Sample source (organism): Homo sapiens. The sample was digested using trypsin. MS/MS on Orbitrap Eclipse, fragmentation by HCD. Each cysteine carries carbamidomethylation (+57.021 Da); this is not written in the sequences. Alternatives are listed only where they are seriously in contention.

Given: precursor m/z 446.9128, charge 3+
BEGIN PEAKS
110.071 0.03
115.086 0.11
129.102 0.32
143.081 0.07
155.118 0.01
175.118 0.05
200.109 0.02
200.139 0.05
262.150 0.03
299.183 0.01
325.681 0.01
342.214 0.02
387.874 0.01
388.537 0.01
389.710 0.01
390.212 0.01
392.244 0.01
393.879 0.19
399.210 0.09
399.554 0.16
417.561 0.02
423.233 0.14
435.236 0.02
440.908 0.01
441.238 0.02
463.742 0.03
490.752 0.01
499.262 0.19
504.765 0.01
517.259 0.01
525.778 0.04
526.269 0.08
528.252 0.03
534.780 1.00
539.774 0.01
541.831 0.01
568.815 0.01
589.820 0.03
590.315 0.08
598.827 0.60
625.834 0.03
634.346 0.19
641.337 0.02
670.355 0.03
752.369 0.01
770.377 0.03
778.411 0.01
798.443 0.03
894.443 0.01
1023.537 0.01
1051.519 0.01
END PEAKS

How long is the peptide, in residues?
12 residues in total.

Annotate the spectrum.
ion	m/z
y1	175.118
y2	262.150
y3	399.210
y3++	200.109
y4	528.252
y5	641.337
y6	770.377
y7++	463.742
y8++	499.262
y9++	534.780
y10++	598.827
y10+++	399.554
y11++	634.346
y11+++	423.233
b2	143.081
b4	342.214
y6-H2O	752.369
y8-NH3++	490.752
y9-NH3	1051.519
y9-H2O++	525.778
y9-NH3++	526.269
y10-H2O++	589.820
y10-NH3++	590.315
y11-NH3++	625.834
a2	115.086
precursor-H2O+++	440.908
precursor-NH3+++	441.238
int. AK	200.139
int. AAR	299.183
imm H	110.071

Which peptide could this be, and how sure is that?
AAKAARELEHSR
Certainty: 99%